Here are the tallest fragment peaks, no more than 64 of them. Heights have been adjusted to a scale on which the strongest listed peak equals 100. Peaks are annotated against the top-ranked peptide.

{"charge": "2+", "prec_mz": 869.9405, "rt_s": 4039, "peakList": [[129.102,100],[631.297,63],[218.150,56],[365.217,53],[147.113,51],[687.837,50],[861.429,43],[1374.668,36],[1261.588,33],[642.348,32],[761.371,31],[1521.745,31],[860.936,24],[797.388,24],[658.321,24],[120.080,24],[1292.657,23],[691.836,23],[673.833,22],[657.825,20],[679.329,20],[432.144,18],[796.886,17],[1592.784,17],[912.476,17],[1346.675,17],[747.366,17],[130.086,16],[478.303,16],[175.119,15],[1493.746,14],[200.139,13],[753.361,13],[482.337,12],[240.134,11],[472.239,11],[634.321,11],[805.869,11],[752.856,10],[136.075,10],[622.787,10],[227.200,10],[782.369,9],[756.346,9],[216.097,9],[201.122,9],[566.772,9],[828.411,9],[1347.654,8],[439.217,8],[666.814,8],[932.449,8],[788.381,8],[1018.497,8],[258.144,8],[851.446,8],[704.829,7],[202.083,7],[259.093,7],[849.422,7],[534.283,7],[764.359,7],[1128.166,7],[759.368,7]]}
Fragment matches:
120.080  Imm-F
129.102  y_1-H2O
130.086  y_1-NH3
147.113  y_1
200.139  y_2-H2O
201.122  y_2-NH3
218.150  y_2
240.134  int. KE-H2O
258.144  int. KE
365.217  y_3
472.239  b_4
478.303  y_4
566.772  b_9^2
622.787  b_10-NH3^2
631.297  b_10^2
634.321  y_10^2
679.329  b_11-NH3^2
687.837  b_11^2
691.836  y_11^2
747.366  y_12-H2O^2
752.856  b_12-NH3^2
753.361  b_12-NH3^2 13C
756.346  y_12^2
761.371  b_12^2
788.381  b_13-NH3^2
796.886  b_13^2
797.388  b_13^2 13C
860.936  prec-H2O^2
861.429  prec-NH3^2
1018.497  b_8
1261.588  b_10
1346.675  a_11
1374.668  b_11
1493.746  a_12
1521.745  b_12
1592.784  b_13
First choice: VKEDRFENNELFAK
Conf.: firm
Modified residues: none; Chemical formula: C77H119N21O25; Precursor mass error: -1.2 ppm; Share of listed intensity explained: 73%; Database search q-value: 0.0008; Order not shown by the fragments: V1-K2, R5-N8

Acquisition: Species listed for the study: Homo sapiens and Mus musculus. Protease for the digest: trypsin. The measurements were made on Q Exactive.